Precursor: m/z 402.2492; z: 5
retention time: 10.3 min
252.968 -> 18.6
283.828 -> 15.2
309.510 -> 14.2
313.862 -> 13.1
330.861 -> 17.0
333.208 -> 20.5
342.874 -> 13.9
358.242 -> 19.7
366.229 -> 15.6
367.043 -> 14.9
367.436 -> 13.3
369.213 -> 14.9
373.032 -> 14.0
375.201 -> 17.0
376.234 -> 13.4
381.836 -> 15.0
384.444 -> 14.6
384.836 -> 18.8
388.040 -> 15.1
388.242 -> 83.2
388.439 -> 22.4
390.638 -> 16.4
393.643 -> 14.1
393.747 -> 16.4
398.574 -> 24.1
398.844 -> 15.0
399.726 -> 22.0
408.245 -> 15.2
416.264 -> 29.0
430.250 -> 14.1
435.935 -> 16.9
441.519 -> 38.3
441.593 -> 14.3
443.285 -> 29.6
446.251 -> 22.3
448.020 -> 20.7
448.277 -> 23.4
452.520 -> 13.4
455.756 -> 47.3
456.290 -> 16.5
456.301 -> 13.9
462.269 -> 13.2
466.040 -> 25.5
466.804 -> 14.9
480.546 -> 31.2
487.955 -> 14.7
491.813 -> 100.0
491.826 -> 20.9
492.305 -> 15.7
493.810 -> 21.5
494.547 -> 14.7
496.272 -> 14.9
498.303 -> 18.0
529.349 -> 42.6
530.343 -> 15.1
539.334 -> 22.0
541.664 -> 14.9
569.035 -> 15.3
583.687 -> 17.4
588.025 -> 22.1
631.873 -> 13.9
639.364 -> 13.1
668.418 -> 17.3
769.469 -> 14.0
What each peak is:
y4: 416.26
y5 +I: 529.35
y7^2+ +TR: 393.75
y8^2+ +V: 443.29
y9^2+ +P: 491.81
b6^2+: 399.73
b7^3+ +K: 309.51
b11^3+: 441.59
y6-17: 668.42
y7-17: 769.47
b4-17: 496.27
precursor-17^5+: 398.84
Peptide: ERARERKVPVTRIGRLA
Assignment confidence: 99%
Precursor error: +6.1 ppm
Matched intensity: 25%
Cleavages seen: 8 of 16
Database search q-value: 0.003
From protein: Atypical kinase COQ8A, mitochondrial (Coq8a, Q60936)
Organism: Mus musculus
Measured neutral mass: 2006.210 Da
Residues the ladder does not order: E1-R6, G14-A17

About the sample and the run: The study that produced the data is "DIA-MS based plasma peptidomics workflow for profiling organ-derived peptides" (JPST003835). The sample originates from Mus musculus. Experimental condition: material: liver; extract: endogenous peptide extract. Protease treatment was omitted before the peptides were measured. Which instrument? timsTOF HT.